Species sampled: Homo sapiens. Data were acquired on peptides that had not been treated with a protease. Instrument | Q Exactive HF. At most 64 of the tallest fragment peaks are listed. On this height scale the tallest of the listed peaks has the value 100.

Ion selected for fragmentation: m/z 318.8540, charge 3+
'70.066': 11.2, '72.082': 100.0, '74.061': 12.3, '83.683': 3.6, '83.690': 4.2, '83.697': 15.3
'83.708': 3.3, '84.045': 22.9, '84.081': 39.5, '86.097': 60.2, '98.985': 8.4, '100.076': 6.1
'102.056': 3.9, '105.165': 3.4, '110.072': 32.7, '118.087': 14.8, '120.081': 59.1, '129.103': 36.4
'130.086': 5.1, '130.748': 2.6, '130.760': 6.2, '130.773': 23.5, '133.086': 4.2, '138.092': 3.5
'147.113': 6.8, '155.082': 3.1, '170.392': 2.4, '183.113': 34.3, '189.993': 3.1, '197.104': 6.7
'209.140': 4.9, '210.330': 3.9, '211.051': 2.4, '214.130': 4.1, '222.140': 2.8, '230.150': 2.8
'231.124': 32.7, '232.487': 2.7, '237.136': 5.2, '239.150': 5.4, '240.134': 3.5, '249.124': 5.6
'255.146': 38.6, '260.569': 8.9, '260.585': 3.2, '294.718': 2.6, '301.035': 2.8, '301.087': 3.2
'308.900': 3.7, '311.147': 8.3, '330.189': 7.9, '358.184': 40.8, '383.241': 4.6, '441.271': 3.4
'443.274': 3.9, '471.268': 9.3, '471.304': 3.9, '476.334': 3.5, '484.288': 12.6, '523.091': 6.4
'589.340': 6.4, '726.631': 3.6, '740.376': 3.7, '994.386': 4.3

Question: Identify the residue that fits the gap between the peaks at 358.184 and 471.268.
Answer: The gap equals 113.084 and corresponds to leucine or isoleucine (L/I), which has a residue mass of 113.084.

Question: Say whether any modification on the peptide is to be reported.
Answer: No.

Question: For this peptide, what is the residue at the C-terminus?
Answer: Valine, i.e. V.

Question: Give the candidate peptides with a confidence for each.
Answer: GRSGLTKHV
Confidence: near certain, 99%

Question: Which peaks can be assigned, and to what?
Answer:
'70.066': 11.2 unassigned, '72.082': 100.0 imm V, '74.061': 12.3 imm T, '83.683': 3.6 unassigned, '83.690': 4.2 unassigned, '83.697': 15.3 unassigned
'83.708': 3.3 unassigned, '84.045': 22.9 unassigned, '84.081': 39.5 imm K-NH3, '86.097': 60.2 imm L/I, '98.985': 8.4 unassigned, '100.076': 6.1 y1-H2O
'102.056': 3.9 unassigned, '105.165': 3.4 unassigned, '110.072': 32.7 imm H, '118.087': 14.8 y1, '120.081': 59.1 unassigned, '129.103': 36.4 unassigned
'130.086': 5.1 unassigned, '130.748': 2.6 unassigned, '130.760': 6.2 unassigned, '130.773': 23.5 unassigned, '133.086': 4.2 unassigned, '138.092': 3.5 unassigned
'147.113': 6.8 unassigned, '155.082': 3.1 unassigned, '170.392': 2.4 unassigned, '183.113': 34.3 unassigned, '189.993': 3.1 unassigned, '197.104': 6.7 b2-NH3
'209.140': 4.9 unassigned, '210.330': 3.9 unassigned, '211.051': 2.4 unassigned, '214.130': 4.1 b2, '222.140': 2.8 unassigned, '230.150': 2.8 internal-TK
'231.124': 32.7 unassigned, '232.487': 2.7 unassigned, '237.136': 5.2 y2-H2O, '239.150': 5.4 unassigned, '240.134': 3.5 unassigned, '249.124': 5.6 unassigned
'255.146': 38.6 y2, '260.569': 8.9 unassigned, '260.585': 3.2 unassigned, '294.718': 2.6 unassigned, '301.035': 2.8 unassigned, '301.087': 3.2 unassigned
'308.900': 3.7 unassigned, '311.147': 8.3 unassigned, '330.189': 7.9 a4, '358.184': 40.8 b4, '383.241': 4.6 y3, '441.271': 3.4 unassigned
'443.274': 3.9 a5, '471.268': 9.3 b5, '471.304': 3.9 unassigned, '476.334': 3.5 unassigned, '484.288': 12.6 y4, '523.091': 6.4 unassigned
'589.340': 6.4 unassigned, '726.631': 3.6 unassigned, '740.376': 3.7 unassigned, '994.386': 4.3 unassigned